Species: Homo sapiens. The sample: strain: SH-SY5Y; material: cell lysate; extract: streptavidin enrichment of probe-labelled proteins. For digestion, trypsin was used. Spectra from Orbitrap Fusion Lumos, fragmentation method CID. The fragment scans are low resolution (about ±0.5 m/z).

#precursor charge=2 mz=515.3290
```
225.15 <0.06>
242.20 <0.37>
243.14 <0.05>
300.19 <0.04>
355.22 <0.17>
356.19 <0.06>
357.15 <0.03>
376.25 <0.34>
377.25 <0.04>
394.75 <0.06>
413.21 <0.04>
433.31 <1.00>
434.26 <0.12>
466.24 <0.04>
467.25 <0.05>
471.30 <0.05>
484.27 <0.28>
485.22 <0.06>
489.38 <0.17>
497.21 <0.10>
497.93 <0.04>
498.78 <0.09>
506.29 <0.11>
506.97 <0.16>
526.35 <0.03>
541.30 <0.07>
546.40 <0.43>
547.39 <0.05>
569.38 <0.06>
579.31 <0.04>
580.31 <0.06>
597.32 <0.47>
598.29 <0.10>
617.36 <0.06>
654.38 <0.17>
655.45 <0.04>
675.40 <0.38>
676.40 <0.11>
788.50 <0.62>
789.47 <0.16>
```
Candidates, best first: {"LQIELGK(tmt)": "weak", "LQIEIGK(tmt)": "weak"}
I/L variants: identical fragment masses.
Measured neutral mass: 1028.643 Da
Matched peaks (first sequence): 433.31 -> y2, 788.50 -> y5, 597.32 -> b5, 546.40 -> y3, 675.40 -> y4, 242.20 -> b2, 376.25 -> y1, 484.27 -> b4, 355.22 -> b3, 654.38 -> b6, 789.47 -> y5 13C, 434.26 -> y2 13C, 506.29 -> prec-H2O++, 676.40 -> y4 13C, 598.29 -> b5 13C, 225.15 -> b2-NH3, 356.19 -> b3 13C, 394.75 -> y5++, 485.22 -> b4 13C, 580.31 -> b5-NH3, 569.38 -> a5, 547.39 -> y3 13C, 467.25 -> b4-NH3, 655.45 -> b6 13C, 466.24 -> b4-H2O, 377.25 -> y1 13C, 579.31 -> b5-H2O